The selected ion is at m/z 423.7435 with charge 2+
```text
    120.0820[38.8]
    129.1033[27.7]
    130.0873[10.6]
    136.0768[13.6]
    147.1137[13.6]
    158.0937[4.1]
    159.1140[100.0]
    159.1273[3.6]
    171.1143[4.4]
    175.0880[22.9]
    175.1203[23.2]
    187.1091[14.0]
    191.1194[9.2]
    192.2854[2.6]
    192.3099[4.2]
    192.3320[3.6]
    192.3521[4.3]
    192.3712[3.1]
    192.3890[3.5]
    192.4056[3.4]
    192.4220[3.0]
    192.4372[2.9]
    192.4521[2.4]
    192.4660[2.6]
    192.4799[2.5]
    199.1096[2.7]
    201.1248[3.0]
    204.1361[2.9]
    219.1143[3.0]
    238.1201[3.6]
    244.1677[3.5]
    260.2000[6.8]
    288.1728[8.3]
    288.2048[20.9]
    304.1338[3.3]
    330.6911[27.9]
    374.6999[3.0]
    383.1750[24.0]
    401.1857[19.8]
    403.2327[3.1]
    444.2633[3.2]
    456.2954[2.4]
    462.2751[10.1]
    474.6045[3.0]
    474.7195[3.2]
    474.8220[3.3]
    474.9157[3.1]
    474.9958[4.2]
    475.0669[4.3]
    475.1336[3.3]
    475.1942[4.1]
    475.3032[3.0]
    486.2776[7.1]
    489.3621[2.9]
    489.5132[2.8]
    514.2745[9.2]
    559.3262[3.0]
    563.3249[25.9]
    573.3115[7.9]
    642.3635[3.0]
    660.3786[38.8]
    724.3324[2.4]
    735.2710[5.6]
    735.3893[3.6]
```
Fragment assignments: y1 +K = 147.11 | y2 +L = 260.20 | y3 +W[+15.9949] = 462.28 | y4 +T = 563.32 | y5 +P = 660.38 | y5++ = 330.69 | b2 +SV = 187.11 | y1-H2O = 129.10 | y1-NH3 = 130.09 | y3-H2O = 444.26 | y5-H2O = 642.36 | a2 = 159.11 | internal PT-CO = 171.11 | internal PT = 199.11 | internal TW[+15.9949] = 304.13 | internal PTW[+15.9949]-H2O = 383.18 | internal PTW[+15.9949] = 401.19 | internal PTW[+15.9949]L = 514.27
Top candidate: SVPTW[+15.9949]LK
Reliability: 0.90
Calculated mass: 845.4647 Da | Precursor error: +9.1 ppm | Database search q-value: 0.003 | Organism: Homo sapiens | Observed mass: 845.472 Da | Order taken from the database: S1-V2

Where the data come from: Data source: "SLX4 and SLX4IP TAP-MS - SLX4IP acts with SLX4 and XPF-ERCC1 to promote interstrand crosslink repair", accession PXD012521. Sample species: Homo sapiens. Sample details: strain: HEK293T; material: cells; treatment: untreated; extract: tandem affinity purification (streptavidin and S-protein beads). The proteins underwent trypsin digestion. Instrument used: Q Exactive. Fragmentation used: HCD.